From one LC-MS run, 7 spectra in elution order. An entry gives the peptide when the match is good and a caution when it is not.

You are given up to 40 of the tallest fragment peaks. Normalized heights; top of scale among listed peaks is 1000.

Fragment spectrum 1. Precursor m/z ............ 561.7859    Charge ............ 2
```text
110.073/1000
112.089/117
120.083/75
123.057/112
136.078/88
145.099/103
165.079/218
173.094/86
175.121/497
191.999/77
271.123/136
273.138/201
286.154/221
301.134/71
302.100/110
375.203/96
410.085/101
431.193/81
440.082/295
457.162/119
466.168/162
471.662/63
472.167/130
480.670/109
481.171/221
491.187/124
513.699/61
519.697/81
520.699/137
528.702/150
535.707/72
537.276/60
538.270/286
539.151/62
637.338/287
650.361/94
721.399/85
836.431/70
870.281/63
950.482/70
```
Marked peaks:
m/z 145.099: a2
m/z 173.094: b2
m/z 537.276: y5
m/z 650.361: y6
m/z 721.399: y7
m/z 836.431: y8
Best candidate: ATNDALM(ox)ATAK (90%)
Precursor error: +16.5 ppm | Explained intensity: 8% | Cleavages seen: 5 of 10 | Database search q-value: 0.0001

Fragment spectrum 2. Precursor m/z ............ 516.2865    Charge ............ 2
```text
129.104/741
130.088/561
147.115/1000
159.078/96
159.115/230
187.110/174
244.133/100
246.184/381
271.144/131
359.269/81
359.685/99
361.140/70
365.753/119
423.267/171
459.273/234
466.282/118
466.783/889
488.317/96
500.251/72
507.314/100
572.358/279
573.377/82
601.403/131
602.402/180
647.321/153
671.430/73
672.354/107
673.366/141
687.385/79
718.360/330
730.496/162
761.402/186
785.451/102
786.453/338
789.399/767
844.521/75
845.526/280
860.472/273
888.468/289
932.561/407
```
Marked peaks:
m/z 159.078: b2
m/z 361.140: b4
m/z 459.273: y5
m/z 572.358: y6
m/z 671.430: y7
m/z 786.453: y8
Best candidate: TGSDVIGGAVR (90%)
Precursor error: +17.2 ppm | Explained intensity: 11% | Cleavages seen: 5 of 10 | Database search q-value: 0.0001
Probable second peptide in the scan: VSDKIEIVK, charge 2, m/z 515.82; its peaks: y1 147.115, b2 187.110, y2 246.184, y3 359.269, y4 488.317, y5 601.403, b7 785.451, y7 844.521

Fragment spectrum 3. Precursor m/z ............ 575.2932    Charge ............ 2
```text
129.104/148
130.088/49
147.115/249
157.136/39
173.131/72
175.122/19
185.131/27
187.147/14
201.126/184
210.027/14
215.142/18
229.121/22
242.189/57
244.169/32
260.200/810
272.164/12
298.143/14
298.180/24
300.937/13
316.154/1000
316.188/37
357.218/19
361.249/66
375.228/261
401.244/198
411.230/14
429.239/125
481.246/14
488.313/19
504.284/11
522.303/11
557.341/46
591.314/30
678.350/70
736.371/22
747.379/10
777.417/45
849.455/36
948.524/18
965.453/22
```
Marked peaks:
m/z 129.104: y1-H2O
m/z 130.088: y1-NH3
m/z 147.115: y1
m/z 157.136: a2
m/z 185.131: b2
m/z 244.169: y2
m/z 272.164: b3
m/z 747.379: y6
m/z 965.453: y8
Best candidate: LASMQM(ox)DLPK (85%) or LASM(ox)QMDLPK (5%)
The fragments leave the site open.
Precursor error: +12.9 ppm | Explained intensity: 15% | Cleavages seen: 5 of 9 | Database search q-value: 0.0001
Probable second peptide in the scan: LTHEPTGIVVSSTVER, charge 3, m/z 575.65; its peaks: y1 175.122, b2 215.142, b4 481.246, y4 504.284, y5 591.314, y6 678.350, b7 736.371, y7 777.417, b8 849.455, b9 948.524

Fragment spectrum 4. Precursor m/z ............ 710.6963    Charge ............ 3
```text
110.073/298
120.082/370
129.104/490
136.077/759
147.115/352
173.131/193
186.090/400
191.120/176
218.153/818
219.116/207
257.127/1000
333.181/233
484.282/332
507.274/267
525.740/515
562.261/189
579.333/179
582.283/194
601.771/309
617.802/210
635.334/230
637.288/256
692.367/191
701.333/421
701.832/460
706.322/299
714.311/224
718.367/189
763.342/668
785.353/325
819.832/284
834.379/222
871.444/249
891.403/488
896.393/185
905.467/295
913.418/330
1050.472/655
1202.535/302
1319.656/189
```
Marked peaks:
m/z 136.077: imm. Y
m/z 562.261: y5
m/z 706.322: y7
m/z 763.342: y8
m/z 834.379: y9
m/z 891.403: y10
Best candidate: KLGVDYISVTYGAGGSGDNTR (90%)
Precursor error: +13.2 ppm | Explained intensity: 19% | Cleavages seen: 5 of 20 | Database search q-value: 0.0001

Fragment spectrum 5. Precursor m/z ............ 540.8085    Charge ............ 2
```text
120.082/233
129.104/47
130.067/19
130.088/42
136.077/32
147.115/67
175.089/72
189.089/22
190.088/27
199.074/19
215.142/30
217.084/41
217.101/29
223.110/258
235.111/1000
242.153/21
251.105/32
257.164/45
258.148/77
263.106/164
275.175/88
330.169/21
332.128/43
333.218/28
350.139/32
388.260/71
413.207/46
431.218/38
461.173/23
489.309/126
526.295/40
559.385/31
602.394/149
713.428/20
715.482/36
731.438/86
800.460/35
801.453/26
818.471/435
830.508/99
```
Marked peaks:
m/z 129.104: y1-H2O
m/z 130.088: y1-NH3
m/z 136.077: imm. Y
m/z 147.115: y1
m/z 223.110: a2
m/z 251.105: b2
m/z 333.218: y3
m/z 559.385: y5
m/z 715.482: y7
m/z 830.508: y8
Best candidate: SYDGVLISVK (99%)
Precursor error: +15.0 ppm | Explained intensity: 18% | Cleavages seen: 5 of 9 | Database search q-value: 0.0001

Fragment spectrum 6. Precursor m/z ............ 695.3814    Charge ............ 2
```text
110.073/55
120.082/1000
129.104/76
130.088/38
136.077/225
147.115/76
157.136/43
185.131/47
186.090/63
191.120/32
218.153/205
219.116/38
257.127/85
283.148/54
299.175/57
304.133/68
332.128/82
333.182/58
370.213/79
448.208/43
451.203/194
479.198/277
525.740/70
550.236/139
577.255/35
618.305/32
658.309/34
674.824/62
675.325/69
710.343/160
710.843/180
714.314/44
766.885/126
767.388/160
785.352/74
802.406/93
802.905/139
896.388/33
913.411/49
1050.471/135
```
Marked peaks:
m/z 129.104: y1-H2O
m/z 130.088: y1-NH3
m/z 147.115: y1
Best candidate: SMGIQNAVLTDLK (60%) or something else (40%)

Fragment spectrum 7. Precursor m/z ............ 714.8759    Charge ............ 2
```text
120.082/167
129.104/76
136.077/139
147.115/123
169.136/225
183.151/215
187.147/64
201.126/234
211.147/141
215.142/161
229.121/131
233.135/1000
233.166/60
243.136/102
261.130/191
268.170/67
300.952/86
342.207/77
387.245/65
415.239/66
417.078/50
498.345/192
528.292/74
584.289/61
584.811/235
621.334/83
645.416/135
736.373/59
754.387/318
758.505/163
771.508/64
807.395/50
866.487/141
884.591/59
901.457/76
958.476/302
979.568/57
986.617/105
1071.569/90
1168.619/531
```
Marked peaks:
m/z 120.082: imm. F
m/z 129.104: y1-H2O
m/z 147.115: y1
m/z 183.151: internal LP-CO
m/z 211.147: internal LP
m/z 233.135: a2
m/z 261.130: b2
m/z 268.170: internal PLG
m/z 415.239: internal PLGF
m/z 528.292: b5
m/z 584.811: y10++
m/z 736.373: y6-H2O
m/z 754.387: y6
m/z 901.457: b8
m/z 958.476: y8
m/z 1071.569: y9
m/z 1168.619: y10
Best candidate: M(ox)LPLGFPESFFK (99%)
Precursor error: +14.9 ppm | Explained intensity: 60% | Cleavages seen: 7 of 11 | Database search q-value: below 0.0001

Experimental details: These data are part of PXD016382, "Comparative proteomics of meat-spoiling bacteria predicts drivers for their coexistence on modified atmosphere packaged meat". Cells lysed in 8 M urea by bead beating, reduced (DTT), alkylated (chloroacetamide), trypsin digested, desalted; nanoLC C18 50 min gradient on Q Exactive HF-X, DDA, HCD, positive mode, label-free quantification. Conditions of this sample: material: bacterial cells; medium: meat simulation medium; time: exponential growth phase. Protease for the digest: trypsin. For these measurements the instrument was Q Exactive HF-X and fragmentation was done by HCD.